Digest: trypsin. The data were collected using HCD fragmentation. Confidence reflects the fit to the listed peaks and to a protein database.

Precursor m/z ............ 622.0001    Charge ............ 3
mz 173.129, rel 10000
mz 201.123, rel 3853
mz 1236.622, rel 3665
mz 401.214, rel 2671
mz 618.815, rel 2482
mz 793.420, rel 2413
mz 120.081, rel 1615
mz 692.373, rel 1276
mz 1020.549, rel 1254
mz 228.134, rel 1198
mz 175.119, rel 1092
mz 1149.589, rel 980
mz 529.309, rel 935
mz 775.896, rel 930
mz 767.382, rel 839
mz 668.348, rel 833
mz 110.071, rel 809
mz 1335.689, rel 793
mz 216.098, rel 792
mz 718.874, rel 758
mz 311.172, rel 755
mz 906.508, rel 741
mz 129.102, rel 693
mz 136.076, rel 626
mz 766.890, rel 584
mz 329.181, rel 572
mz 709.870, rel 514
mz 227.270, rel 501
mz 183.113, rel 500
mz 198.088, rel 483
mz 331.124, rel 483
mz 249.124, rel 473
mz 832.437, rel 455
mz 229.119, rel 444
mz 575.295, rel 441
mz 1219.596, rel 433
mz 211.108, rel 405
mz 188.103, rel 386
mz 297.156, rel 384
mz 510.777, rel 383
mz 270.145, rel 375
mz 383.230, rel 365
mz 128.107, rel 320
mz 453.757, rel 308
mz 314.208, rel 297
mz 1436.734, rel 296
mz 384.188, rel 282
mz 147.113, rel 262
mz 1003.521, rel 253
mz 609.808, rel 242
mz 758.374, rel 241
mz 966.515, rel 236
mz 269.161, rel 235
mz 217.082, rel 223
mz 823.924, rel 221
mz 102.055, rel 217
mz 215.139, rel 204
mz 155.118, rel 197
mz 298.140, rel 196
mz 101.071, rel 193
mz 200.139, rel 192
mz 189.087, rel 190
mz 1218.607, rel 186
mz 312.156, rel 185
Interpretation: SILNTVSENLTYKPER (99%)
Modifications: none
Formula: C81H134N22O28
Calculated mass: 1862.9738 Da
Matched intensity: 85%
Bonds covered: 13 of 15
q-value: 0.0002
Precursor neutral mass: 1862.978 Da
Stretches of unproven order: S1-I2, P14-E15
Annotated peaks: 175.119 is y1 +R, 401.214 is y3 +PE, 529.309 is y4 +K, 692.373 is y5 +Y, 793.420 is y6 +T, 906.508 is y7 +L, 453.757 is y7²⁺, 1020.549 is y8 +N, 510.777 is y8²⁺, 1149.589 is y9 +E, 575.295 is y9²⁺, 1236.622 is y10 +S, 618.815 is y10²⁺, 668.348 is y11²⁺ +V, 1436.734 is y12 +T, 718.874 is y12²⁺, 775.896 is y13²⁺ +N, 832.437 is y14²⁺ +L, 201.123 is b2 +SI, 314.208 is b3 +L, 1335.689 is b12, 384.188 is y3-NH3, 1003.521 is y8-NH3, 1218.607 is y10-H2O, 1219.596 is y10-NH3, 609.808 is y10-H2O²⁺, 709.870 is y12-H2O²⁺, 766.890 is y13-H2O²⁺, 767.382 is y13-NH3²⁺, 823.924 is y14-NH3²⁺, 183.113 is b2-H2O, 173.129 is a2, 188.103 is internal NT-CO, 189.087 is internal SE-CO, 198.088 is internal NT-H2O, 200.139 is internal LN-CO, 215.139 is internal LT, 216.098 is internal NT, 217.082 is internal SE, 228.134 is internal LN, 311.172 is internal LNT-H2O, 329.181 is internal LNT, 331.124 is internal SEN, 102.055 is immonium E, 136.076 is immonium Y